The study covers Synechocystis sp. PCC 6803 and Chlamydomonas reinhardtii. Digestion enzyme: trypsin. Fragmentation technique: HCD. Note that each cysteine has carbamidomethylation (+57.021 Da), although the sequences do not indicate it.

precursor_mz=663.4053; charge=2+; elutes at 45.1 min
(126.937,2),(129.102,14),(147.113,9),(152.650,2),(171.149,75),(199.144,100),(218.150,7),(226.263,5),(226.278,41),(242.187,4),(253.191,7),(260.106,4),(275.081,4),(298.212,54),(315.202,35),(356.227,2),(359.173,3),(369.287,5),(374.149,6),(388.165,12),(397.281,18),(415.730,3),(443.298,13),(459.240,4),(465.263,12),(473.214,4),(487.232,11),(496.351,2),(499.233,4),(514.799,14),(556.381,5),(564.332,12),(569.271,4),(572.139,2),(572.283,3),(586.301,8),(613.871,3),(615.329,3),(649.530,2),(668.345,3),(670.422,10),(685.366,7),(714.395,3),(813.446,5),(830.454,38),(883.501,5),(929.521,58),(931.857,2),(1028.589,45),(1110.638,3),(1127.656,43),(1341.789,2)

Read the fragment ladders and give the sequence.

The precursor ion (m/z 663.4053, charge 2+) has a neutral mass of 1324.796 Da.

y ladder as read from the C-terminus, with water plus a proton (19.018) as the base:
y1 147.113: +128.095 = K
y2 218.150: +71.037 = A
y3 315.202: +97.052 = P
y4 443.298: +128.096 = K
y5 556.381: +113.083 = L/I
y6 670.422: +114.041 = N
y7 830.454: +160.032 = C(+57.02)
y8 929.521: +99.067 = V
y9 1028.589: +99.068 = V
y10 1127.656: +99.067 = V
Delta mass, final y ion to intact peptide (MH+): 198.15 = perhaps V + V

b series, N-terminal end first, starting from the mass of a proton (1.007):
b2 199.144: +198.137 = perhaps V + V
b3 298.212: +99.068 = V
b4 397.281: +99.069 = V
b5 496.351: +99.070 = V
b 883.501: +387.150 = a gap (residues unknown)

So far the sequence reads [gap 198.137]VVVCNLKPAK, with masses in place of the unread parts. Any L could be I.

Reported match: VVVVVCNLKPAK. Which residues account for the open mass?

198.137 = VV (calculated 198.137)
Peptide mass: 1324.790 Da (calculated).

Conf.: 99%
Interpreted peaks: 129.102 = y1-H2O+ | 147.113 = y1+ | 171.149 = a2+ | 199.144 = b2+ | 218.150 = y2+ | 242.187 = int LK | 260.106 = int VC | 275.081 = int CN | 298.212 = b3+ | 315.202 = y3+ | 356.227 = int NLK | 359.173 = int VVC | 369.287 = a4+ | 374.149 = int VCN | 388.165 = int CNL | 397.281 = b4+ | 415.730 = y7++ | 443.298 = y4+ | 465.263 = y8++ | 473.214 = int VVCN | 487.232 = int VCNL | 496.351 = b5+ | 514.799 = y9++ | 556.381 = y5+ | 564.332 = y10++ | 613.871 = y11++ | 670.422 = y6+ | 830.454 = y7+ | 883.501 = b8+ | 929.521 = y8+ | 1028.589 = y9+ | 1110.638 = y10-NH3+ | 1127.656 = y10+